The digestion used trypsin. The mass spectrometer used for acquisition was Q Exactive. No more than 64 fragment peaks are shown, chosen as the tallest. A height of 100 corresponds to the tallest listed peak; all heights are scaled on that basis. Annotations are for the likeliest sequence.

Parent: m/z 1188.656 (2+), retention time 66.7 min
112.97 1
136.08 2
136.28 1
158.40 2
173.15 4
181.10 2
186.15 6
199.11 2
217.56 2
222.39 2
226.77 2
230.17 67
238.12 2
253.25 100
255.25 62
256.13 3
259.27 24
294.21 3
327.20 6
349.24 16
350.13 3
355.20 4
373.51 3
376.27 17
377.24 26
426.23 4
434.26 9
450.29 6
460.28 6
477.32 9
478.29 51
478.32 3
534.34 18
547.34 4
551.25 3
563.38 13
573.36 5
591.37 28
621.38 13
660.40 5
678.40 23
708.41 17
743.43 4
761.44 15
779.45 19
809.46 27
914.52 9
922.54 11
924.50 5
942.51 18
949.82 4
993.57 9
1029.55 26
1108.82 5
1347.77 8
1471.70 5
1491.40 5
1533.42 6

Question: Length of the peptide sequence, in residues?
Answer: Number of residues: 19.

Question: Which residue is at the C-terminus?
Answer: That is lysine (K).

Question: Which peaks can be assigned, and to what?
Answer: {"376.27": "y1+ +K[+229.1629]", "477.32": "y2+ +T", "534.34": "y3+ +G", "621.38": "y4+ +S", "708.41": "y5+ +S", "809.46": "y6+ +T", "922.54": "y7+ +I", "993.57": "y8+ +A", "1347.77": "y12+", "377.24": "b1+ +[+229.1629]-F", "478.29": "b2+ +T", "591.37": "b3+ +I", "678.40": "b4+ +S", "779.45": "b5+ +T", "942.51": "b6+ +Y", "1029.55": "b7+ +S", "460.28": "b2-H2O+", "573.36": "b3-H2O+", "660.40": "b4-H2O+", "761.44": "b5-H2O+", "924.50": "b6-H2O+", "349.24": "a1+", "450.29": "a2+", "563.38": "a3+", "914.52": "a6+", "181.10": "int. PT-H2O", "199.11": "int. PT", "238.12": "int. PTG-H2O", "256.13": "int. PTG", "355.20": "int. PTGV", "426.23": "int. PTGVA", "136.08": "Imm-Y", "230.17": "intact tag"}

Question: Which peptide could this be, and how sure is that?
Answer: [+229.1629]-FTISTYSPTGVAITSSGTK[+229.1629]
Confidence in the match: very strong, 99%

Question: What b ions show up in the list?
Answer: b1, b2, b3, b4, b5, b6 and b7.

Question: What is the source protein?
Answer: Outer plastidial membrane protein porin (POR1, P42054, Pisum sativum), residues 29 to 47 (other genes whose proteins hold it: 2).

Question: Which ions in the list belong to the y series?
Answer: y1, y2, y3, y4, y5, y6, y7, y8 and y12.